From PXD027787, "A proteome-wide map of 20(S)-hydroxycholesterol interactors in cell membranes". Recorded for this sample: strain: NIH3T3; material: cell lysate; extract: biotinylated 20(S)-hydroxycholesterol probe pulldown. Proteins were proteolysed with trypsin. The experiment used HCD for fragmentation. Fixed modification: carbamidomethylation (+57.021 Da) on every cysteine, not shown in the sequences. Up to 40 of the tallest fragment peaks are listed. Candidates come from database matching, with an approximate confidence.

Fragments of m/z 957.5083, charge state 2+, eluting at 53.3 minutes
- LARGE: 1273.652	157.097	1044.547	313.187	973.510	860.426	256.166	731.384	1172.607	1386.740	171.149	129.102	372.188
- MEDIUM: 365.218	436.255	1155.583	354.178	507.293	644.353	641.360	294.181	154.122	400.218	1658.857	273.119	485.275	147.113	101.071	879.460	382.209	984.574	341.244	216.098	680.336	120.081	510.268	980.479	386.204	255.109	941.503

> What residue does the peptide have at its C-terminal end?
Lysine, symbol K.

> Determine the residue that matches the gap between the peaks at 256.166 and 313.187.
The gap equals 57.021 and corresponds to glycine (G), which has a residue mass of 57.021.

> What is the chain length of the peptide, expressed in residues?
Length: 18 residues.

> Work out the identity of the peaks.
1273.65 -> y12, 157.10 -> b1, 1044.55 -> y10, 313.19 -> b3, 973.51 -> y9, 860.43 -> y8, 256.17 -> b2, 731.38 -> y7, 1172.61 -> y11, 1386.74 -> y13, 129.10 -> a1, 372.19 -> internal VGSQ, 365.22 -> y3, 436.26 -> y4, 1155.58 -> y11-NH3, 507.29 -> y5, 644.35 -> y6, 641.36 -> b6, 294.18 -> y2, 400.22 -> b4, 1658.86 -> y16, 273.12 -> internal GSQ, 147.11 -> y1, 101.07 -> imm. Q, 879.46 -> y17^2, 382.21 -> b4-H2O, 216.10 -> internal SQ, 120.08 -> imm. F, 510.27 -> b5-H2O, 386.20 -> internal GSQL, 255.11 -> internal GSQ-H2O, 941.50 -> b9

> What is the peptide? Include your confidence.
(carb)-LVGSQLTQALESHAAAFK, very likely, 90%

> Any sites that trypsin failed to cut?
Zero.

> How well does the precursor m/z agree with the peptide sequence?
The theoretical value, m/z 957.5076, yields a relative error of +0.7 ppm.

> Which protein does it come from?
Mannosyl-oligosaccharide glucosidase (Mogs, Q80UM7), residues 349 to 366.

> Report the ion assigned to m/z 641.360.
mz=641.360; ion=b6; description=the first 6 residues (LVGSQL), charge 1+